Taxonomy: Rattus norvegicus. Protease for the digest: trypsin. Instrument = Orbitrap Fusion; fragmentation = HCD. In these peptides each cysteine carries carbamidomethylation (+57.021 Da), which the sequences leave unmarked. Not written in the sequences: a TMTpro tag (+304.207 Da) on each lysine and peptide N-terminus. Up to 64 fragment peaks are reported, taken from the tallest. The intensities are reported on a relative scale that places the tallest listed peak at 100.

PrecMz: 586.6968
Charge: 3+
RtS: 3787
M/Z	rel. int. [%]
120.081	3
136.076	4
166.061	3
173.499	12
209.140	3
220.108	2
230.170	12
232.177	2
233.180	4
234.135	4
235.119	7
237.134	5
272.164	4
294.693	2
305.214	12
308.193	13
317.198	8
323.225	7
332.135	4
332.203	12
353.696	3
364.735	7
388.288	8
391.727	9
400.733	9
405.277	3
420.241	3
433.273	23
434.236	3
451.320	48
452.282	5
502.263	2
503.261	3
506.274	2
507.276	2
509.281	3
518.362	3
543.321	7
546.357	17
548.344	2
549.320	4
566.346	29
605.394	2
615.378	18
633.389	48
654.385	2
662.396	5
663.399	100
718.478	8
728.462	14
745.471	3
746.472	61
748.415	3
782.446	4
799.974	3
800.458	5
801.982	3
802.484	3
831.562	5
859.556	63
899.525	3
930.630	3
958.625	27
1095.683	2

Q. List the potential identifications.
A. QLSILVHPDK (confidence 99%)

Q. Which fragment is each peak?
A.
int(VH-CO) 209.14
int(HP) 235.12
int(VH) 237.13
intact tag 305.21
y3(2+) 332.20
y4-H2O(2+) 391.73
y4(2+) 400.73
a1 405.28
b1 433.27
y1 451.32
a2 518.36
b2 546.36
b7(2+) 548.34
y2-NH3 549.32
y2 566.35
a3 605.39
b3-H2O 615.38
b3 633.39
b9(2+) 654.39
y3 663.40
a4 718.48
b4-H2O 728.46
b4 746.47
y4-H2O 782.45
y4 800.46
a5 831.56
b5 859.56
y5 899.53
a6 930.63
b6 958.63
b7 1095.68

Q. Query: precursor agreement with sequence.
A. The deviation from the calculated m/z of 586.6972 is -0.6 ppm.

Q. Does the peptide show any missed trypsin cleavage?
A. It has none.

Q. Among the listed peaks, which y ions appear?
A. y1, y2, y3, y4 and y5.